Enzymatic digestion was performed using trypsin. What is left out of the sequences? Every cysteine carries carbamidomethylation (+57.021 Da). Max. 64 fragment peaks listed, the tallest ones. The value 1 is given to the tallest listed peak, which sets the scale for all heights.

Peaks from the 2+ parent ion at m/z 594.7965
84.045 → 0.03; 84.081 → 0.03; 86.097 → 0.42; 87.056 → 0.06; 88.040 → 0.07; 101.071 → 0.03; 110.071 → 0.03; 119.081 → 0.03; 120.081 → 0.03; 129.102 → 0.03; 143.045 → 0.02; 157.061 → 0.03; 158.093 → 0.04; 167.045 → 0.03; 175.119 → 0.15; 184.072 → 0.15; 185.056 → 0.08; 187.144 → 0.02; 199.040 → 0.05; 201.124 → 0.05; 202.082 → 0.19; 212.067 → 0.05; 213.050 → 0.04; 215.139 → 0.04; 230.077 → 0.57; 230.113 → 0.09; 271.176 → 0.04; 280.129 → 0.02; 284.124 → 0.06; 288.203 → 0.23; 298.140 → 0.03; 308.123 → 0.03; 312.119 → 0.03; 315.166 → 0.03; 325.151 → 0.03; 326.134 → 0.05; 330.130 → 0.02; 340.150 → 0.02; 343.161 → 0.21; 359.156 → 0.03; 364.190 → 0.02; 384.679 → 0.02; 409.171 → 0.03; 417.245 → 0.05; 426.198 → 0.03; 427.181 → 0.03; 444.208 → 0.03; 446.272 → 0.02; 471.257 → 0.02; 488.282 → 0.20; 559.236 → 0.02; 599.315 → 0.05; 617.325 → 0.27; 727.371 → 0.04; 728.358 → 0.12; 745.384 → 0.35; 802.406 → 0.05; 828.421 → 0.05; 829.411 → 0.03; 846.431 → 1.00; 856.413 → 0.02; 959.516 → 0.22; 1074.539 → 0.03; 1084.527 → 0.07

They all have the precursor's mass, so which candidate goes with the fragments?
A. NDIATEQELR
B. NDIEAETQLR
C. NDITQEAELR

Chosen: C (NDITQEAELR). Matches among the b and y ions: 8 for A, 7 for B and 12 for C.

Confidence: 99%
Fragment ions: E-H2O immonium (84.045); L/I immonium (86.097); a1 (87.056); D immonium (88.040); Q immonium (101.071); y1-NH3 (158.093); y1 (175.119); int(IT-CO) (187.144); a2 (202.082); b2-H2O (212.067); b2-NH3 (213.050); int(IT) (215.139); b2 (230.077); int(TQ) (230.113); y2-NH3 (271.176); y2 (288.203); int(EAE-H2O) (312.119); a3 (315.166); b3-H2O (325.151); b3-NH3 (326.134); int(EAE) (330.130); b3 (343.161); int(TQE) (359.156); y6-H2O++ (364.190); y3 (417.245); b4-H2O (426.198); b4-NH3 (427.181); b4 (444.208); y4-NH3 (471.257); y4 (488.282); y5-H2O (599.315); y5 (617.325); y6-H2O (727.371); y6-NH3 (728.358); y6 (745.384); y7-H2O (828.421); y7-NH3 (829.411); y7 (846.431); y8 (959.516); y9 (1074.539)